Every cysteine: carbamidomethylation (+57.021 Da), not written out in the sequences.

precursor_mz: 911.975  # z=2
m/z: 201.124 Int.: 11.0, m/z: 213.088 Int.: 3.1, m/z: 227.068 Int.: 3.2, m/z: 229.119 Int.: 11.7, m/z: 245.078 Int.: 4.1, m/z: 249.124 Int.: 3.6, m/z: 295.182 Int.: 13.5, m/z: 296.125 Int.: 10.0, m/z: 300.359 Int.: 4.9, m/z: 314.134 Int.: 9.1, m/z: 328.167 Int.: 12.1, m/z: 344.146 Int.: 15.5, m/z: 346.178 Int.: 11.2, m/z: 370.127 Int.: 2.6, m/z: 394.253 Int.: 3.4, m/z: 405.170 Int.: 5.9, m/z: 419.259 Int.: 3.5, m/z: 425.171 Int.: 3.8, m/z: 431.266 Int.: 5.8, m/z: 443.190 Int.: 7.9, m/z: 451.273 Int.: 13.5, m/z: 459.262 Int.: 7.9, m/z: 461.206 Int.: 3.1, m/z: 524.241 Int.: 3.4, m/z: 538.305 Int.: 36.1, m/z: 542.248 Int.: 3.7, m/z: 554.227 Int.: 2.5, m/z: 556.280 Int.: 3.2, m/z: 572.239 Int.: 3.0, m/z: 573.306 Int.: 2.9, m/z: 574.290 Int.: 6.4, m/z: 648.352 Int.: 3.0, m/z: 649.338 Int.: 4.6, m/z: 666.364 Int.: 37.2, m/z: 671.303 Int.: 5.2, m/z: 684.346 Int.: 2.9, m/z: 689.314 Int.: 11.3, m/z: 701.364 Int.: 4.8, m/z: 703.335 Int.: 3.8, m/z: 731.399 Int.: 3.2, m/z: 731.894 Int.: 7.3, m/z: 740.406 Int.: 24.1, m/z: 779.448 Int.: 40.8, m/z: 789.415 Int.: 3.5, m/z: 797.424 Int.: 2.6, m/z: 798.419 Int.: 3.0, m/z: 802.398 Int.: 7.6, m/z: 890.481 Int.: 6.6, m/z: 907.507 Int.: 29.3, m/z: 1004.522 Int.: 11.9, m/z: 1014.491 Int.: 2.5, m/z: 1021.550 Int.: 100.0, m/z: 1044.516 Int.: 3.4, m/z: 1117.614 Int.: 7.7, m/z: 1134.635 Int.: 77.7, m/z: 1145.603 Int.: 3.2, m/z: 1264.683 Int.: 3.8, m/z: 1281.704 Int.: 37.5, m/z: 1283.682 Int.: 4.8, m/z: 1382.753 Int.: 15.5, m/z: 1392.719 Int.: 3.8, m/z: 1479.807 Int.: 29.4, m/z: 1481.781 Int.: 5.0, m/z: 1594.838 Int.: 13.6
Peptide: VEDPTFLNQLQSGVNR(+6)
Conf.: near certain, 99%
Modified residues: a heavy SILAC label on R16
Molecular formula: C72[13C]6H125N23O27
Theoretical neutral mass: 1821.9317 Da
Share of listed intensity explained: 88%
Source protein: Cytoplasmic dynein 1 heavy chain 1 (DYNC1H1, Q14204)
Location: 236-251
Neutral mass: 1821.935 Da
Explained peaks: a2 201.124, int. DP 213.088, int. ED-H2O 227.068, b2 229.119, int. ED 245.078, int. TF 249.124, y2 295.182, int. DPT-H2O 296.125, int. DPT 314.134, int. PTF-H2O 328.167, b3 344.146, int. PTF 346.178, y3 394.253, y4 451.273, int. PTFL 459.262, int. DPTF 461.206, b5-H2O 524.241, y5 538.305, b5 542.248, int. PTFLN 573.306, y6-H2O 648.352, y6-NH3 649.338, y6 666.364, b6-H2O 671.303, b6 689.314, int. PTFLNQ 701.364, y13-H2O^2 731.399, y13-NH3^2 731.894, y13^2 740.406, y7 779.448, b7 802.398, y8-NH3 890.481, y8 907.507, y9-NH3 1004.522, y9 1021.550, y10-NH3 1117.614, y10 1134.635, y11-NH3 1264.683, y11 1281.704, y12 1382.753, y13 1479.807, y14 1594.838

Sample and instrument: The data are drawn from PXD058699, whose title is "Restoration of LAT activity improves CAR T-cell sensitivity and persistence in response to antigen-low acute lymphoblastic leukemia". The sample is from Homo sapiens. Experimental condition: strain: Jurkat (CD22BBz CAR clone) co-incubated with NALM6; material: cells; time: 15 min co-incubation; extract: phosphopeptides (TiO2 and Fe-NTA enrichment); fraction: high pH fraction 6. Digestion protease: trypsin. These are HCD spectra acquired on Q Exactive HF-X.